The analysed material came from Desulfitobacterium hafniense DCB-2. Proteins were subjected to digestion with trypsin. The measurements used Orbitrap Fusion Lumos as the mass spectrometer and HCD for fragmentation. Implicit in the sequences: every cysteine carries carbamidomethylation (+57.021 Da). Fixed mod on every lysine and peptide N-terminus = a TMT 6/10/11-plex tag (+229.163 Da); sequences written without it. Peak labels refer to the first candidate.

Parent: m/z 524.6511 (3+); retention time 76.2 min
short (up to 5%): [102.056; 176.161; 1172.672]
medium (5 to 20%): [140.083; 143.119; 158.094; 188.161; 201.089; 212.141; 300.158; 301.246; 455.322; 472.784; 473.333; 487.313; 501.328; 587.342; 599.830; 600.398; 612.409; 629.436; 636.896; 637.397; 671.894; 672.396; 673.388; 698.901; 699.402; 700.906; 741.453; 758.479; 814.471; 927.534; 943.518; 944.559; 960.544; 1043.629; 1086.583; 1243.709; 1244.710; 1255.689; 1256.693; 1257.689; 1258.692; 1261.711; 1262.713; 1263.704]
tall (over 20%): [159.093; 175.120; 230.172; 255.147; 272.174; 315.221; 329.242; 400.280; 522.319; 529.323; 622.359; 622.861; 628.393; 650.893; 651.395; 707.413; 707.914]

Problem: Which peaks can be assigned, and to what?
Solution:
175.120,y1 +R
272.174,y2 +P
629.436,y3 +K
315.221,y3 2+
758.479,y4 +E
944.559,y5 +W
472.784,y5 2+
1043.629,y6 +V
522.319,y6 2+
1172.672,y7 +E
1243.709,y8 +A
622.359,y8 2+
329.242,b1 +V
400.280,b2 +A
529.323,b3 +E
628.393,b4 +V
814.471,b5 +W
943.518,b6 +E
650.893,b7 2+ +K
158.094,y1-NH3
255.147,y2-NH3
612.409,y3-NH3
741.453,y4-NH3
927.534,y5-NH3
301.246,a1
501.328,a3
600.398,a4
201.089,internal-AE
300.158,internal-AEV
455.322,internal-KP
487.313,internal-EK
673.388,internal-WEK
102.056,imm(E)
159.093,imm(W)
230.172,whole tag
622.861,y8 2+ isotope
651.395,b7 2+ isotope
1244.710,y8 isotope

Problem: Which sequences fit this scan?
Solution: VAEVWEKPR
How sure: 99%

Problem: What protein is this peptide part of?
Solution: tRNA-2-methylthio-N(6)-dimethylallyladenosine synthase (miaB, Q24X58), residues 130 to 138.

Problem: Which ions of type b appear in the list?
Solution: b1, b2, b3, b4, b5, b6 and b7.

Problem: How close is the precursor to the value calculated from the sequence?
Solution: Compared with the calculated m/z (524.6485), the error amounts to +4.9 ppm.

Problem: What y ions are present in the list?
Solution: y1, y2, y3, y4, y5, y6, y7 and y8.